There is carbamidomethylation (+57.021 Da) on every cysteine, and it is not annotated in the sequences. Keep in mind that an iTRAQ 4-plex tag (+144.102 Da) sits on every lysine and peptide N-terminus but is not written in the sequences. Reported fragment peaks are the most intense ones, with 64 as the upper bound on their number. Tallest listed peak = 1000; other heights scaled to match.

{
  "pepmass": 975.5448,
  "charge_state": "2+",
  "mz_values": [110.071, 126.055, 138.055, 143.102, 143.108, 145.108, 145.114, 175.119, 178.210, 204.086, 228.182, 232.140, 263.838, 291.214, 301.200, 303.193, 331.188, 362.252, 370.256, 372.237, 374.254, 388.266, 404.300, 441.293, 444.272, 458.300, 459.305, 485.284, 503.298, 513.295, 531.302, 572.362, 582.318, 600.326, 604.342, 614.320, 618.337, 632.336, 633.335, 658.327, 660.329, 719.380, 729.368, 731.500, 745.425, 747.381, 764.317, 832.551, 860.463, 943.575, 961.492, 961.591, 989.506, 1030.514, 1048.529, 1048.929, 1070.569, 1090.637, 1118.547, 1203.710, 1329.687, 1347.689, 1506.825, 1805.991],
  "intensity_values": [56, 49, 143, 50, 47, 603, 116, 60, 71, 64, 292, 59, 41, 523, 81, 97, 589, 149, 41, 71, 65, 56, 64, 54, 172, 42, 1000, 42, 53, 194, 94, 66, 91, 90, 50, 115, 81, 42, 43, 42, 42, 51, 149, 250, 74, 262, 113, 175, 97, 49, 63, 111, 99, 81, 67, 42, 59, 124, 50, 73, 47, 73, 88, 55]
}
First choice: WLSSEIEETKPAK [near certain]
Calculated mass: 1949.0835 Da; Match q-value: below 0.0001; Protein match: NADH dehydrogenase [ubiquinone] 1 alpha subcomplex subunit 9, mitochondrial (Ndufa9, Q9DC69); Organism: Mus musculus; Observed mass: 1949.075 Da; Order not shown by the fragments: none
Peak annotations: 145.108: tag ion, 291.214: y1, 303.193: a1, 331.188: b1, 362.252: y2, 370.256: int KP, 374.254: int TK, 441.293: y3-H2O, 444.272: b2, 459.305: y3, 485.284: int ETK-H2O, 503.298: int ETK, 513.295: b3-H2O, 531.302: b3, 600.326: b4-H2O, 618.337: b4, 632.336: int EETK, 719.380: a5, 729.368: b5-H2O, 731.500: y4, 747.381: b5, 832.551: y5, 860.463: b6, 943.575: y6-H2O, 961.591: y6, 989.506: b7, 1090.637: y7, 1118.547: b8, 1203.710: y8, 1506.825: y11

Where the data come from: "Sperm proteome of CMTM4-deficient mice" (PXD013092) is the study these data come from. Sampled organism(s): Mus musculus. The sample: material: sperm; itraq mix: Cmtm4 knockout and wild type. The proteins were cleaved with trypsin. Instrument: Q Exactive.